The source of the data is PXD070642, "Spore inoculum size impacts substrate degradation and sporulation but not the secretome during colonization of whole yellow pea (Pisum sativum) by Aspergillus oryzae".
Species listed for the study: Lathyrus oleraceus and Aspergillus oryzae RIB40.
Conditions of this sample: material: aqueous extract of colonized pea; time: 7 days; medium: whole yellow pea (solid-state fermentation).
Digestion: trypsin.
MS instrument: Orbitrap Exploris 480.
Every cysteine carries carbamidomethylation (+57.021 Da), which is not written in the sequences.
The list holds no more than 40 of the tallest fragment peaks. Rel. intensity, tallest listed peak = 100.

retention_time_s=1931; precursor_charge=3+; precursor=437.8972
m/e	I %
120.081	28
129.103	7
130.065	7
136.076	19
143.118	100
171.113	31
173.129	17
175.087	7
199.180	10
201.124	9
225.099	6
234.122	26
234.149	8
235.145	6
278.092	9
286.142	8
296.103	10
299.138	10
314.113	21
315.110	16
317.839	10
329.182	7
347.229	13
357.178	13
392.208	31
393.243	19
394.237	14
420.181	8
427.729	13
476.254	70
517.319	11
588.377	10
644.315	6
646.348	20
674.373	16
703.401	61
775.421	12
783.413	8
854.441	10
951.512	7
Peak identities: 517.319 [y4]; 646.348 [y5 +E]; 783.413 [y6 +H]; 392.208 [y6 2+]; 854.441 [y7 +A]; 427.729 [y7 2+]; 951.512 [y8 +P]; 476.254 [y8 2+]; 317.839 [y8 3+]; 234.122 [a2]; 120.081 [immonium F]
Ranking:
  NFVPAHEQITR, probability 99%
Mods: none
Calculated monoisotopic mass: 1310.6731 Da
Mass error: -2.6 ppm
Intensity explained: 33%
Bond coverage: 5 of 10
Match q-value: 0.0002
Source protein: Formate dehydrogenase (AO090701000046, Q2U9F8)
Position in protein: 133-143
Organism: Aspergillus oryzae
Order taken from the database: N1-V3, Q8-R11